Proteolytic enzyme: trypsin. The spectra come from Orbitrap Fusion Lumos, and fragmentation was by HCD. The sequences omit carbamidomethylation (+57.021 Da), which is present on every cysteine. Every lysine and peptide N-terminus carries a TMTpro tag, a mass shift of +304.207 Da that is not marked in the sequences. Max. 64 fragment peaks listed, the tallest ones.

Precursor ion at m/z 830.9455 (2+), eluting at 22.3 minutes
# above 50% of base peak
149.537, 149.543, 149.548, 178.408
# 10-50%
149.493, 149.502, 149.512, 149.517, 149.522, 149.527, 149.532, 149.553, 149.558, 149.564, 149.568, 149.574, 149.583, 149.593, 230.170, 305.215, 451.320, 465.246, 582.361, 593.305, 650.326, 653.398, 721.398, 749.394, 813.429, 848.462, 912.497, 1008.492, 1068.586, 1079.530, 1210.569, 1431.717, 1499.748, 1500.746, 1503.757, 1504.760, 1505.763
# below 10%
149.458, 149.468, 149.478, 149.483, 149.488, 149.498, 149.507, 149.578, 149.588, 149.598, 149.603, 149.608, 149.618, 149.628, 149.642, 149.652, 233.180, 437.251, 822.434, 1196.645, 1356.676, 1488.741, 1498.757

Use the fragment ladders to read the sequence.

For precursor m/z 830.9455 and charge 2+: neutral mass 1659.876 Da.

The y ions, taken from the C-terminus, build up from water plus a proton (19.018):
y1 451.320: +432.302 = K(+304.21)
y2 582.361: +131.041 = M
y3 653.398: +71.037 = A
y4 813.429: +160.031 = C(+57.02)
y5 912.497: +99.068 = V
y(n) 1068.586: +156.089 = a mass that would fit R, or G + V
y(n) 1196.645: +128.059 = Q
From the last y ion to the whole peptide (MH+): 464.24 = C(+57.02) with the terminal +304.21

In the b series, reading runs from the N-terminus and begins at a proton (1.007):
b1 465.246: +464.239 = C(+57.02) with the terminal +304.21
b2 593.305: +128.059 = Q
b3 650.326: +57.021 = G
b4 749.394: +99.068 = V
b5 848.462: +99.068 = V
b6 1008.492: +160.030 = C(+57.02)
b7 1079.530: +71.038 = A
b8 1210.569: +131.039 = M
Remainder from the last b ion to MH+ minus water: 432.30 = K(+304.21)

The match is CQGVVCAMK (calculated mass 1659.876 Da).

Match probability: 99%
Fragment matches: 451.320 [y1] | 582.361 [y2] | 653.398 [y3] | 813.429 [y4] | 912.497 [y5] | 1068.586 [y7] | 1196.645 [y8] | 465.246 [b1] | 593.305 [b2] | 650.326 [b3] | 749.394 [b4] | 848.462 [b5] | 1008.492 [b6] | 1079.530 [b7] | 1210.569 [b8] | 437.251 [a1] | 721.398 [a4] | 822.434 [prec-NH3++] | 305.215 [cleaved tag]